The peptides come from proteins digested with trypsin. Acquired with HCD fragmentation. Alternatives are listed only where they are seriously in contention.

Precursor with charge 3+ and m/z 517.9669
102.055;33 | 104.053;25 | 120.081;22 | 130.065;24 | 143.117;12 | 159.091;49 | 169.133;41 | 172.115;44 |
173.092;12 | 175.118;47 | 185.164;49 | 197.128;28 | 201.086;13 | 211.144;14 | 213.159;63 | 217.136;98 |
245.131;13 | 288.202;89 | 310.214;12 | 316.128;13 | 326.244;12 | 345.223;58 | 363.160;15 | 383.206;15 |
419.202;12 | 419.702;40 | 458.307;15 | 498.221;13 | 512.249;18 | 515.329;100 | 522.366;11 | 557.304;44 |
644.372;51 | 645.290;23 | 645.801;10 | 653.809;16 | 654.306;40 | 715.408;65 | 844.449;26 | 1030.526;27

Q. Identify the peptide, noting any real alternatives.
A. VLLPVWEAEGLGLR
ID confidence: 0.99

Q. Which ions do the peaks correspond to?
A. 175.118 y1 | 288.202 y2 | 345.223 y3 | 458.307 y4 | 515.329 y5 | 644.372 y6 | 715.408 y7 | 844.449 y8 | 1030.526 y9 | 213.159 b2 | 326.244 b3 | 522.366 b5 | 185.164 a2 | 169.133 internal-PV-28 | 173.092 internal-EA-28 | 197.128 internal-PV | 201.086 internal-EA | 211.144 internal-LP | 310.214 internal-LPV | 316.128 internal-WE | 383.206 internal-PVW | 512.249 internal-PVWE | 102.055 imm(E) | 159.091 imm(W)

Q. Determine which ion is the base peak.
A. The ion observed at m/z 515.329 is y5. It represents the last 5 residues (GLGLR), charge 1+.

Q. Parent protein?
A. E3 ubiquitin-protein ligase HECTD3 (HECTD3, Q5T447), residues 61 to 74.

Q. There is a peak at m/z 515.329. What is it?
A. Assignment for m/z 515.329: y5, i.e. the last 5 residues (GLGLR), charge 1+.

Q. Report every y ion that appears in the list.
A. y1, y2, y3, y4, y5, y6, y7, y8 and y9.